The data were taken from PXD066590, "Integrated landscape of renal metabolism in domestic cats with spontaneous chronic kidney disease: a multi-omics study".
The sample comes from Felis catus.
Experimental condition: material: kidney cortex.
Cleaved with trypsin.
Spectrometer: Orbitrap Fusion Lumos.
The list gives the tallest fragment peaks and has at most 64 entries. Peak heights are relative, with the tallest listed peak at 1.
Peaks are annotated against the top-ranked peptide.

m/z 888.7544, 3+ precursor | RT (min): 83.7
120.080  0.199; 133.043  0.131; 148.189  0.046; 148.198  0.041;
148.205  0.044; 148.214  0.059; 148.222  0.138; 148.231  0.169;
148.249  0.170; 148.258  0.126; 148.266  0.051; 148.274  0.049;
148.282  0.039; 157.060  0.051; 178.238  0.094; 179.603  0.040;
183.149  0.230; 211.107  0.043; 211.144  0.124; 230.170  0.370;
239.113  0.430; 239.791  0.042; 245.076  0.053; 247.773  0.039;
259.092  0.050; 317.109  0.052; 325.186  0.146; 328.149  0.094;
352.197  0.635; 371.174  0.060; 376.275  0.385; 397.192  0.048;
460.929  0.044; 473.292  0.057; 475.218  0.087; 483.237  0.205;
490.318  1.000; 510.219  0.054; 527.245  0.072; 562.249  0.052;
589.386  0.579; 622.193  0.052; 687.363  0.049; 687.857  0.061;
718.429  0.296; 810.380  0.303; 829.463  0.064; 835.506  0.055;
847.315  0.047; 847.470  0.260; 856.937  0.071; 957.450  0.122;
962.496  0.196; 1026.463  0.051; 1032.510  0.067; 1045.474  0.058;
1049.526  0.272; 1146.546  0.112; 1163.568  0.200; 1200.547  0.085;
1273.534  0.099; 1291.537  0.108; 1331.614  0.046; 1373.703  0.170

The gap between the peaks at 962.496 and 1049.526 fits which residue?
Difference 87.030, in line with serine (S) (residue mass 87.032).

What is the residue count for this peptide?
It has 21 residues.

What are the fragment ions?
y1 +K(+229.16)	376.28
y2 +N	490.32
y3 +V	589.39
y4 +E	718.43
y5 +E	847.47
y6 +D	962.50
y7 +S	1049.53
y8 +N	1163.57
y10 +PL	1373.70
y10(2+)	687.36
b2 +TH	239.11
b3 +I	352.20
b4 +M	483.24
b7 +PTE	810.38
b8 +F	957.45
b11 +SSC(+57.02)	1291.54
y2-NH3	473.29
y5-H2O	829.46
y7-NH3	1032.51
y8-NH3	1146.55
b9-H2O	1026.46
b11-H2O	1273.53
internal PL-CO	183.15
internal PL	211.14
internal DE	245.08
internal EE	259.09
internal NSD	317.11
internal PLN	325.19
internal PTE	328.15
internal C(+57.02)PL	371.17
internal PTEF	475.22
internal PLNSD	527.25
internal PTEFS	562.25
immonium F	120.08
immonium C(cam)	133.04
whole tag	230.17

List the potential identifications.
THIMPTEFSSC(+57.02)PLNSDEEVNK(+229.16)
Estimated confidence: almost certain, 99%

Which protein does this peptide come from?
Chromosome 11 open reading frame 54 (CD1H11orf54, A0ABI7XIT2), residues 199 to 219.